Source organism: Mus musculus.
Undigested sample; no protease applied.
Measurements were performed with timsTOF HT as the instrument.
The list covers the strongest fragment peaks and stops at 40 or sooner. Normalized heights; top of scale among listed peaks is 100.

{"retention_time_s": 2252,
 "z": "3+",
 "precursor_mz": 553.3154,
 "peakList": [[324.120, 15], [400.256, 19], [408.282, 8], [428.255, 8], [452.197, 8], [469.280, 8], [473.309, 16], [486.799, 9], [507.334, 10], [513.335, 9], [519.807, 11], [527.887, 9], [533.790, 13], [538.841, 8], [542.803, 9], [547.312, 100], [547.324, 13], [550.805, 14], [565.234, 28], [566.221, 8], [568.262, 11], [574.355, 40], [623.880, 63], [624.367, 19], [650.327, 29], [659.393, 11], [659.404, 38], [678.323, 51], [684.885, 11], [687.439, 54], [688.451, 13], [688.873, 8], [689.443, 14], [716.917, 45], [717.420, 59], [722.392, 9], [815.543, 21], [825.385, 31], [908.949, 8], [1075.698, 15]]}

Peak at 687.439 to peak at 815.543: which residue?
The spacing of 128.104 matches lysine (K), whose residue mass is 128.095.

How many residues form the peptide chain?
Number of residues: 16.

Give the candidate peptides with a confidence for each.
* QPDAGNIFKITGLGVK 99%

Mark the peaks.
324.12 (b3-NH3); 400.26 (KITG internal); 473.31 (y5); 533.79 (b10-H2O++); 542.80 (b10++); 547.31 (prec-H2O+++); 565.23 (b6-H2O); 566.22 (b6-NH3); 574.36 (y6); 623.88 (y12++); 659.39 (y13++); 678.32 (b7-H2O); 687.44 (y7); 716.92 (y14++); 717.42 (y14++ isotope); 815.54 (y8); 825.39 (b8-H2O); 1075.70 (y10)